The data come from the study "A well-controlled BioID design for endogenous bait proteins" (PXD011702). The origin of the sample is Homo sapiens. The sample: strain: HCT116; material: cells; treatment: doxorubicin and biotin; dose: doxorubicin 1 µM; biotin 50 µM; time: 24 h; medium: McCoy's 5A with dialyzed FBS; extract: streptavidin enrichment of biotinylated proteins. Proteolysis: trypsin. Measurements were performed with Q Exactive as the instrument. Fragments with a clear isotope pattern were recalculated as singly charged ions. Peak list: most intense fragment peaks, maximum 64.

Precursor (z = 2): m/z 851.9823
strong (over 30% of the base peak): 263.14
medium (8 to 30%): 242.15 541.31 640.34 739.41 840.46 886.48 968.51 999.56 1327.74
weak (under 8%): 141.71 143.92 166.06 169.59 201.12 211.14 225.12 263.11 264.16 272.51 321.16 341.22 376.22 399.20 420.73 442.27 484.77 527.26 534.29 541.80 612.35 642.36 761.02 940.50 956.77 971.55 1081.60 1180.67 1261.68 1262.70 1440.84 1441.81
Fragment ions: 263.14 [y2 +PF], 376.22 [y3 +L], 1261.68 [y11], 242.15 [b2 +IQ], 341.22 [b3 +V], 442.27 [b4 +T], 840.46 [b8], 968.51 [b9 +Q], 1081.60 [b10 +L], 1180.67 [b11 +V], 1327.74 [b12 +F], 1440.84 [b13 +L], 225.12 [b2-NH3], 201.12 [internal-VT], 211.14 [internal-LP], 399.20 [internal-PPGF], 527.26 [internal-PPGFQ], 640.34 [internal-PPGFQL], 642.36 [internal-PGFQLV]
Ranked matches:
1. IQVTPPGFQLVFLPF (firm)
Formula: C86H127N17O19; Precursor mass error: +0.4 ppm; Protein: X-ray repair cross-complementing protein 6 (XRCC6, P12956); Residues: 425-439; Peptide ends: one end was not made by the enzyme